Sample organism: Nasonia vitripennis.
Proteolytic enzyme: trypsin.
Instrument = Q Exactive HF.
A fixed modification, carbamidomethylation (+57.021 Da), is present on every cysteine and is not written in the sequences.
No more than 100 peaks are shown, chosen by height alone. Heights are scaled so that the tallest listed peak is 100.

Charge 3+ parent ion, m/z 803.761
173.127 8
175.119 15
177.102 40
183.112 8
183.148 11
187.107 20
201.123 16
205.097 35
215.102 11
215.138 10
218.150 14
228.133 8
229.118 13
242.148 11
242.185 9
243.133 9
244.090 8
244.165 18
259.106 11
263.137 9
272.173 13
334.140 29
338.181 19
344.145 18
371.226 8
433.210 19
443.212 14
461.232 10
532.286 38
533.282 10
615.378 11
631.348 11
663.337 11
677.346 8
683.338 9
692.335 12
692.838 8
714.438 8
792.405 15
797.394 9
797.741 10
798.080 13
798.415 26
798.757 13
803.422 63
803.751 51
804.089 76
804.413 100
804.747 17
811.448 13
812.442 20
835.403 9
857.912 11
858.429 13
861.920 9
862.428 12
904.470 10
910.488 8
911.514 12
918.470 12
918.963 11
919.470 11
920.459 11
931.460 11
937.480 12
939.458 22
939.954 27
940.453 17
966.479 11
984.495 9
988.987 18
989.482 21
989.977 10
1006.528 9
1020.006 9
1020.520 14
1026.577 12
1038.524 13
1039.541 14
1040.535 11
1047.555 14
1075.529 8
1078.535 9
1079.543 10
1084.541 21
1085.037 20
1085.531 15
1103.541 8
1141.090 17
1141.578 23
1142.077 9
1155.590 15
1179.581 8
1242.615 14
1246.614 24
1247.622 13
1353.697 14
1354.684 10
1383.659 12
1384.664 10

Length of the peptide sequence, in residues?
A total of 21 residues.

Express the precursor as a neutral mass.
2408.261 Da, i.e. (m/z − 1.00728) × 3.

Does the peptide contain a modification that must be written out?
Nope.

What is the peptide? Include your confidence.
KLEAELQTLHSDLDELLNEAK
Certainty: 0.90

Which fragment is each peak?
y2-NH3 at 201.123; y2 at 218.150; b2 at 242.185; int LHS at 338.181; int DLD at 344.145; b3 at 371.226; int LEAE at 443.212; y4 at 461.232; y12-H2O++ at 683.338; y12++ at 692.335; y12++ M+1 at 692.838; b14++ at 797.394; prec-H2O+++ at 797.741; prec-H2O+++ M+1 at 798.080; y7-H2O at 798.415; prec+++ at 803.751; prec+++ M+1 at 804.089; b7 at 812.442; b15++ at 861.920; b15++ M+1 at 862.428; b16++ at 918.470; y8 at 931.460; b17-NH3++ at 966.479; y17++ at 984.495; y18++ at 1020.006; b9 at 1026.577; y19-H2O++ at 1075.529; y19++ at 1084.541; y19++ M+1 at 1085.037; y19++ M+2 at 1085.531; y20++ at 1141.090; y11 at 1246.614; y11 M+1 at 1247.622; y12 at 1383.659; y12 M+1 at 1384.664